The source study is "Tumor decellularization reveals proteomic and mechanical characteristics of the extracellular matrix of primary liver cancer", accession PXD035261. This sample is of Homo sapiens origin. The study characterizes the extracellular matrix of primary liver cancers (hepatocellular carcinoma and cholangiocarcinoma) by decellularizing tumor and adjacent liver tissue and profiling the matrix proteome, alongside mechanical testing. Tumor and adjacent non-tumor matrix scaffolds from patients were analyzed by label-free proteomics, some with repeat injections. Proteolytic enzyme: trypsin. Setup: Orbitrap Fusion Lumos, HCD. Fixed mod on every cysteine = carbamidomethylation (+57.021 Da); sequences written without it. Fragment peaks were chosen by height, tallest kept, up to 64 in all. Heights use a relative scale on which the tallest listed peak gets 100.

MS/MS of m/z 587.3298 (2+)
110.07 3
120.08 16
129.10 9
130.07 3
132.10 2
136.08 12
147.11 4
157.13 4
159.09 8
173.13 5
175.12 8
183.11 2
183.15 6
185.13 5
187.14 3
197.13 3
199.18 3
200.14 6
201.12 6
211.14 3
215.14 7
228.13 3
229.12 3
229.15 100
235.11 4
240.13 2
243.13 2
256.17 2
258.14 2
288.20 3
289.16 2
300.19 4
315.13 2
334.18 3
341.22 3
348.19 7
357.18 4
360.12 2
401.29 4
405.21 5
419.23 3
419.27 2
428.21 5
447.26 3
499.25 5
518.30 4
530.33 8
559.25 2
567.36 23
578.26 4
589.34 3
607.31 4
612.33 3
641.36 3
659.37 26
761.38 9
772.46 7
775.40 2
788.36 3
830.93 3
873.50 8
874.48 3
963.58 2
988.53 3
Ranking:
1. LAYVAAGDLAPI: 99%
Modified residues: none
Chemical formula: C55H88N12O16
Mass error: +0.8 ppm
Cleavages seen: 9 of 11
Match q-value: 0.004
Protein: Ubiquitin-like modifier-activating enzyme 1 (UBA1, P22314)
Position in protein: 386-397
Measured neutral mass: 1172.645 Da
Termini: one end was not made by the enzyme
Residues whose order the peaks leave open: L1-A2, G7-D8
What each peak is: 229.15 -> y2; 136.08 -> immonium Y; 761.38 -> b8; 348.19 -> b3; 185.13 -> b2; 405.21 -> int(AYVA); 518.30 -> b5; 357.18 -> int(AGDL); 157.13 -> a2; 300.19 -> y3; 447.26 -> b4; 211.14 -> y2-H2O; 334.18 -> int(AYV); 589.34 -> b6; 315.13 -> int(AAGD); 419.27 -> a4; 132.10 -> y1